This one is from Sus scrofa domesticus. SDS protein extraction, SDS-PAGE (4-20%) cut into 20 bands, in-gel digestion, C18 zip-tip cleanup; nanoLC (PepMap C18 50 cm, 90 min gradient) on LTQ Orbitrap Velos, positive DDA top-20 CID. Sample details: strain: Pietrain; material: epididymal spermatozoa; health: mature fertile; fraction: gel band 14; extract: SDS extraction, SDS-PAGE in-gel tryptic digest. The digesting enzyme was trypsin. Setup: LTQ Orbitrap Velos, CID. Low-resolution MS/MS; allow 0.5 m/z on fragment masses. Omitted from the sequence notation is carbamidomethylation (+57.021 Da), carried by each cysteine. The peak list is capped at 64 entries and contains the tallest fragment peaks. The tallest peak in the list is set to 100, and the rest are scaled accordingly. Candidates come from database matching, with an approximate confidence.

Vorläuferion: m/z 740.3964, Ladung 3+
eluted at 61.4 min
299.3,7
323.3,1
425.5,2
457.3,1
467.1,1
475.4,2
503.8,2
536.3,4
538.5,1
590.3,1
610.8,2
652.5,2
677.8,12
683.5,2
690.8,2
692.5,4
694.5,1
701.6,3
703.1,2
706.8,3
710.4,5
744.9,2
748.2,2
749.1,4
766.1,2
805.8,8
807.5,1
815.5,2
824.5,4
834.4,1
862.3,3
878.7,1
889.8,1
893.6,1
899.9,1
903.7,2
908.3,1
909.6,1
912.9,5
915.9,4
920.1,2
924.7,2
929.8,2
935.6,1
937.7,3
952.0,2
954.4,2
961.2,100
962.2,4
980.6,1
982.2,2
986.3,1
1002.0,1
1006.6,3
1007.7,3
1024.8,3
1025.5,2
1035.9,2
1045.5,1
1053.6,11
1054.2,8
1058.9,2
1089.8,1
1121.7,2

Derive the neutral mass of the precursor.
Taking the proton mass 1.00728 off the m/z and then multiplying by 3 gives 2218.167 Da.

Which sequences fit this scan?
IGQPTLLLYVDAGPETM(ox)TKR
Estimated probability: 0.99

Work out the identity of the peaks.
* 299.3 = b3
* 503.8 = y9++
* 610.8 = y11++
* 677.8 = y18-H2O+++
* 692.5 = y12++
* 749.1 = y13++
* 805.8 = y14++
* 862.3 = y15++
* 912.9 = y16++
* 961.2 = y17++
* 1006.6 = y9
* 1053.6 = y19++

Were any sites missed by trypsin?
The enzyme failed to cut after K19, giving a count of 1.

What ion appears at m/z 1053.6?
The peak at m/z 1053.6 belongs to y19++, i.e. the last 19 residues (GQPTLLLYVDAGPETMTKR), charge 2+.

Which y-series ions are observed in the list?
y9, y11, y12, y13, y14, y15, y16, y17 and y19.

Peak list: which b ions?
b3.